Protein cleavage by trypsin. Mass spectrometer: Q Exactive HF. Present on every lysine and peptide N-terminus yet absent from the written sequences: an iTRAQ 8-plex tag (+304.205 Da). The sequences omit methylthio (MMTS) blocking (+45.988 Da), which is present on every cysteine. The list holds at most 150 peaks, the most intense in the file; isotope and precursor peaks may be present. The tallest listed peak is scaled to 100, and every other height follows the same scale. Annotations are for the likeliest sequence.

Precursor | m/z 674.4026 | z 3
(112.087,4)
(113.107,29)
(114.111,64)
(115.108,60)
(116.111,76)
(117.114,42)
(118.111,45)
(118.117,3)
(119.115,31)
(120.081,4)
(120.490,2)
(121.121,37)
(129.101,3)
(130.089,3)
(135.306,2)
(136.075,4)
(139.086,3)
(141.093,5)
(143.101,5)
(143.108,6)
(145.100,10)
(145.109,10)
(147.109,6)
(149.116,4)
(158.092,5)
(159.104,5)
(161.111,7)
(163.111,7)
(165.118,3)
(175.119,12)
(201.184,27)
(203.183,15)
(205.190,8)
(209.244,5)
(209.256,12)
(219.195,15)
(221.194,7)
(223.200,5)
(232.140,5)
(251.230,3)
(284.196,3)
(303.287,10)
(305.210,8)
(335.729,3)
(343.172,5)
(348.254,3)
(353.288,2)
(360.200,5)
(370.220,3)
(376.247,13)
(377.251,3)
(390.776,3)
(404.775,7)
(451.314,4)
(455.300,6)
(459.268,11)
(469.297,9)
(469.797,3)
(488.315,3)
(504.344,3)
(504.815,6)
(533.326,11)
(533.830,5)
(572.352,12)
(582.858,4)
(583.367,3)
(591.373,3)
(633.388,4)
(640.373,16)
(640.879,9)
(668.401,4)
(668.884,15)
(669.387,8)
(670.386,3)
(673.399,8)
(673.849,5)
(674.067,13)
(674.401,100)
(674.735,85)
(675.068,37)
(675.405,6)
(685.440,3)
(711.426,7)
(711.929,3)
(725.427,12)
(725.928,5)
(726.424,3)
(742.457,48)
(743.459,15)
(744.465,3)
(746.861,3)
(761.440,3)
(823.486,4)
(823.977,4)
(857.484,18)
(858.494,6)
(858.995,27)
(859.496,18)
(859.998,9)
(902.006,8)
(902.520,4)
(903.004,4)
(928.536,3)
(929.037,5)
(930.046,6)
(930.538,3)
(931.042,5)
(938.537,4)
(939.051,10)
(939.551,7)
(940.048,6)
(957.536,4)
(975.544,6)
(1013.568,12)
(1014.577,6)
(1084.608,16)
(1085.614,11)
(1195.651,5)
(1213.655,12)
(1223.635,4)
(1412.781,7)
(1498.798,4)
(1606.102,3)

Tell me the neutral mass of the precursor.
(m/z − 1.00728) × 3 = 2020.186 Da.

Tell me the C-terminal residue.
Arginine, R.

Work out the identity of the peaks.
175.12 y1+, 232.14 y2+, 360.20 y3+, 459.27 y4+, 572.35 y5+, 685.44 y6+, 742.46 y7+, 857.48 y8+, 1013.57 y10+, 1084.61 y11+, 1213.66 y12+, 823.49 y13++, 376.25 b1+, 404.78 b2++, 469.30 b3++, 504.82 b4++, 533.33 b5++, 582.86 b6++, 640.37 b7++, 668.88 b8++, 725.43 b9++, 158.09 y1-NH3+, 343.17 y3-NH3+, 938.54 y9-H2O+, 1195.65 y12-H2O+, 348.25 a1+, 668.40 parent-H2O+++, 674.40 parent+++, 284.20 int GII, 633.39 int KEA, 112.09 imm R-NH3, 305.21 intact tag, 113.11 reporter ion, 114.11 reporter ion, 115.11 reporter ion, 116.11 reporter ion, 117.11 reporter ion, 118.11 reporter ion, 118.12 reporter ion, 119.12 reporter ion, 121.12 reporter ion, 377.25 b1+ isotope, 469.80 b3++ isotope, 533.83 b5++ isotope, 640.88 b7++ isotope, 669.39 b8++ isotope, 674.74 parent+++ isotope, 675.07 parent+++ 2nd isotope, 675.41 parent+++ 3rd isotope, 725.93 b9++ isotope, 726.42 b9++ 2nd isotope, 743.46 y7+ isotope, 744.47 y7+ 2nd isotope, 858.49 y8+ isotope, 1014.58 y10+ isotope, 1085.61 y11+ isotope

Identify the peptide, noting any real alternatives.
AKEAGVDGIIVQGR (almost certain, 99%)

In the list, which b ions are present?
b1, b2, b3, b4, b5, b6, b7, b8 and b9.

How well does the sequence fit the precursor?
The computed m/z is 674.4036; the error is therefore -1.5 ppm.